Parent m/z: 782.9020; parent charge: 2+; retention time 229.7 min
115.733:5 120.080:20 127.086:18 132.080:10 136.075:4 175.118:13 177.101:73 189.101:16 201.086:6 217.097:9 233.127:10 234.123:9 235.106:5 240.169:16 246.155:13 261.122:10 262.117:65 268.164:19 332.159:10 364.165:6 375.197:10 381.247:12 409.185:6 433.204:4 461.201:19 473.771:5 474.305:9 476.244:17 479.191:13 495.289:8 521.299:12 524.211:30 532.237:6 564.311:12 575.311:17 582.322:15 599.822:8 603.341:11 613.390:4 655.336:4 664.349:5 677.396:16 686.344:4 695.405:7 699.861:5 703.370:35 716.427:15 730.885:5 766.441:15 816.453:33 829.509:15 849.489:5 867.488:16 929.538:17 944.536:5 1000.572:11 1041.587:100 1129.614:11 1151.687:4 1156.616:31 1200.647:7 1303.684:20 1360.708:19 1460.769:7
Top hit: [Carbamidomethyl]-FGFDPDLLESVLR, strong
Modified residues: carbamidomethylation on the N-terminus
Molecular formula: C72H109N17O22
Calculated monoisotopic mass: 1563.7933 Da
Precursor error: -2.5 ppm
Bonds covered: 10 of 12
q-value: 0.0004
Observed mass: 1563.789 Da
Marked peaks:
y1 175.118
y4 474.305
y5 603.341
y6 716.427
y7 829.509
y8 944.536
y9 1041.587
y9(2+) 521.299
y10 1156.616
y11 1303.684
y12 1360.708
b2 262.117
b3 409.185
b4 524.211
a1 177.101
a2 234.123
imm F 120.080

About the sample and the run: Sample conditions: organism: Synechococcus; treatment: cyanophage infection. The proteins were cleaved with trypsin. Acquisition: HCD on Q Exactive.